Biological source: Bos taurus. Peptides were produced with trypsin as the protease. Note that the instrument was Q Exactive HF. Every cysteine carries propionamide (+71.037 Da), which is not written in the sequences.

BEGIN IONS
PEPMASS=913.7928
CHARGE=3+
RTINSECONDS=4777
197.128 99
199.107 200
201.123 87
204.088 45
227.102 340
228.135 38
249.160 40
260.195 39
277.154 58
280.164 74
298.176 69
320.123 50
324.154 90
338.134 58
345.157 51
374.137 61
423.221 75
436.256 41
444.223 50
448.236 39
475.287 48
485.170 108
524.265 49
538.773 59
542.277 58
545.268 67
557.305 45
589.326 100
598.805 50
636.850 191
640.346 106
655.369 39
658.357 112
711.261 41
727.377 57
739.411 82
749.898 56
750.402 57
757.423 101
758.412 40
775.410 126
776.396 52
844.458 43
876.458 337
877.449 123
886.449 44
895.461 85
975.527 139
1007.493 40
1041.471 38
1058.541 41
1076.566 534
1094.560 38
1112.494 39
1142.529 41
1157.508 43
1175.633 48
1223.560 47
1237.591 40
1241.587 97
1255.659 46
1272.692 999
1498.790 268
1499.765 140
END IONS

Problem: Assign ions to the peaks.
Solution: y2 (260.195), y5 (475.287), y6 (589.326), y7 (775.410), y8 (876.458), y9 (975.527), y10 (1076.566), y11 (1175.633), y12 (1272.692), y12 2+ (636.850), y14 (1498.790), y14 2+ (749.898), b2 (201.123), b5 (545.268), b6 (658.357), b7 (757.423), b8 (844.458), b10 (1094.560), b11 (1241.587), y12-NH3 (1255.659), b6-H2O (640.346), b7-H2O (739.411), b11-H2O (1223.560), int PV (197.128), int PE-CO (199.107), int PE (227.102), int PVT-H2O (280.164), int PVT (298.176), int SSY-H2O (320.123), int PEP (324.154), int SSY (338.134), int LGC (345.157), int M[Oxidation]PE (374.137), int PEPV (423.221), int SSYM[Oxidation] (485.170), y14 2+ isotope (750.402)

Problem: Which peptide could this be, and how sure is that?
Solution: VTLGCLVSSYM[Oxidation]PEPVTVTWNSGALK
Assignment confidence: very strong